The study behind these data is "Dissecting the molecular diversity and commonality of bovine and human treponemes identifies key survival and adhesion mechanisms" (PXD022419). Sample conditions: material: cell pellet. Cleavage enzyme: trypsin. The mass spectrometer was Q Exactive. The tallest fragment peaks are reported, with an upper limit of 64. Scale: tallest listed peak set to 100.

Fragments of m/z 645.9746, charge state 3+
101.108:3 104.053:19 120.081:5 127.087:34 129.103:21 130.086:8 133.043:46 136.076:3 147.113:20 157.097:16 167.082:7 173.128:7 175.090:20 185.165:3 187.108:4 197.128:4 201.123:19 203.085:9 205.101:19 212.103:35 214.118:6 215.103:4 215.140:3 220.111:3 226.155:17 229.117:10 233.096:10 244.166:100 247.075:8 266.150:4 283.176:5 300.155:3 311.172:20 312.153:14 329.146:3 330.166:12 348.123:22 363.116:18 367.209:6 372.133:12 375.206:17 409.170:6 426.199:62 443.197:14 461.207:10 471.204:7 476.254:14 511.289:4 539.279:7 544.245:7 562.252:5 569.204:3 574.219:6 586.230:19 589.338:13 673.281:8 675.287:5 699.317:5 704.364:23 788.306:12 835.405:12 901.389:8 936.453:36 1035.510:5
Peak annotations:
* 101.108 = immonium K
* 104.053 = immonium M
* 129.103 = y1-18
* 130.086 = y1-17
* 133.043 = immonium C(cam)
* 147.113 = y1
* 175.090 = a2
* 203.085 = b2
* 226.155 = y2-18
* 244.166 = y2
* 311.172 = int PNV
* 312.153 = int DIT-18
* 329.146 = int NVD
* 330.166 = int DIT
* 348.123 = int TMD
* 363.116 = b3
* 372.133 = int C(+57.02)PN
* 375.206 = y3
* 426.199 = int PNVD
* 461.207 = int TMDI
* 471.204 = int C(+57.02)PNV
* 476.254 = y4
* 539.279 = int PNVDL
* 589.338 = y5
* 673.281 = b6
* 704.364 = y6
* 788.306 = b7
* 835.405 = y7
* 901.389 = b8
* 936.453 = y8
Candidate peptides:
* AMC(+57.02)PNVDLVTMDITMPK (99%)
Mods: carbamidomethylation on C3
Chemical formula: C81H138N20O26S4
Monoisotopic mass: 1934.8974 Da
Mass error: +2.4 ppm
Explained intensity: 67%
Cleavages seen: 13 of 16
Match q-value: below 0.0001
Measured neutral mass: 1934.902 Da